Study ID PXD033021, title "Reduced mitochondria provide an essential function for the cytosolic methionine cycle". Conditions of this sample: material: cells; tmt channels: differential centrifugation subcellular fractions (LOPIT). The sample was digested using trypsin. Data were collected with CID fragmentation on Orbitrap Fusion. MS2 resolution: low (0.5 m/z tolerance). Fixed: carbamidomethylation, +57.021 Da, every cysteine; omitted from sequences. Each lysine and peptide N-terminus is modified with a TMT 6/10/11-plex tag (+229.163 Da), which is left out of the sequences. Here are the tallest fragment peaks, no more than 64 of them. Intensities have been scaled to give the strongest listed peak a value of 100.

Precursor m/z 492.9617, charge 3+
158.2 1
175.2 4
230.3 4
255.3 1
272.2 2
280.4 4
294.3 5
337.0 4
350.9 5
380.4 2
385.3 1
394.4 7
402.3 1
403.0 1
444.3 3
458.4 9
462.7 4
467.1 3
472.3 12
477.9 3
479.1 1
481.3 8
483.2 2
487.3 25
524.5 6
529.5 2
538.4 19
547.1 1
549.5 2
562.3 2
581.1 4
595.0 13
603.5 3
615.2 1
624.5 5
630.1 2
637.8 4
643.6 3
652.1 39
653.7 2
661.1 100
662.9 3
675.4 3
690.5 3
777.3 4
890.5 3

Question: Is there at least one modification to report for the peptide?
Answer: None.

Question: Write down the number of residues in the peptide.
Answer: 8 amino acid residues.

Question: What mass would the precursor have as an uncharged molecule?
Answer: 1475.863 Da. Working: subtract the proton mass 1.00728 from the m/z, then multiply by 3.

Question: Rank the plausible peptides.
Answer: {"KLSQCLNR": "confident, 99%"}

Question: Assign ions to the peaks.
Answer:
175.2: y1
294.3: b1^2
350.9: b2^2
394.4: b3^2
458.4: b4^2
487.3: prec-18^3
538.4: b5^2
562.3: y4
595.0: b6^2
652.1: b7^2
690.5: y5
777.3: y6
890.5: y7

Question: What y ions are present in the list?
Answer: y1, y4, y5, y6 and y7.

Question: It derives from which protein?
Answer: Alanine transaminase (PAPYR_3344, A0ABQ8UMD4), residues 375 to 382.

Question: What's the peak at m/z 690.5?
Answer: The signal at m/z 690.5 is annotated y5: the last 5 residues (QCLNR), charge 1+.